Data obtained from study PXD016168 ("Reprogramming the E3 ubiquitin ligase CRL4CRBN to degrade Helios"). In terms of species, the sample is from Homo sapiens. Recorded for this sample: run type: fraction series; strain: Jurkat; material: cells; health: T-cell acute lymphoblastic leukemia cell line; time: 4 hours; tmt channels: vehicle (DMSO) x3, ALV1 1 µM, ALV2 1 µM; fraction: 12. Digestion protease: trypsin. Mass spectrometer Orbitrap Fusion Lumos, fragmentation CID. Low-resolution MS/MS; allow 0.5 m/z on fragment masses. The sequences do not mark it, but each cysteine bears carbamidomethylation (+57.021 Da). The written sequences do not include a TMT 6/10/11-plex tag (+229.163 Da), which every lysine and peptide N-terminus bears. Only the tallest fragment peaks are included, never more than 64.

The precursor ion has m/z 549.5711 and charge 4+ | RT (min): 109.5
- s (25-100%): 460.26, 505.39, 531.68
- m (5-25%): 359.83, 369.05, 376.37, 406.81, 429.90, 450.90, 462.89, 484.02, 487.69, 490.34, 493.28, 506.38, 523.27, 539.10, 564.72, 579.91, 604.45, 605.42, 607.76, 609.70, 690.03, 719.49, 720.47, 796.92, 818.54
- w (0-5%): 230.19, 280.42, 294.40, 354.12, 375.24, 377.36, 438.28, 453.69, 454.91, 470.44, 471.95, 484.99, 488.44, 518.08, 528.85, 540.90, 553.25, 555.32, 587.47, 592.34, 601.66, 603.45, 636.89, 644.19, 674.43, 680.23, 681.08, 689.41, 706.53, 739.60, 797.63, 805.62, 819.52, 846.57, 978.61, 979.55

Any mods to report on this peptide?
Negative.

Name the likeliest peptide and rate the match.
KPPWHLCVDVEK (very high)

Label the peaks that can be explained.
376.37: y1 | 377.36: y1 iso1 | 460.26: b7(3+) | 493.28: b8(3+) | 505.39: y2 | 506.38: y2 iso1 | 531.68: b9(3+) | 604.45: y3 | 605.42: y3 iso1 | 607.76: b11(3+) | 609.70: b6(2+) | 689.41: b7(2+) | 719.49: y4 | 720.47: y4 iso1 | 818.54: y5 | 819.52: y5 iso1 | 978.61: y6

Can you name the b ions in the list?
b6, b7, b8, b9 and b11.

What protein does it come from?
DNA helicase B (HELB, Q8NG08), residues 373 to 384.

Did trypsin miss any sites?
No site was missed.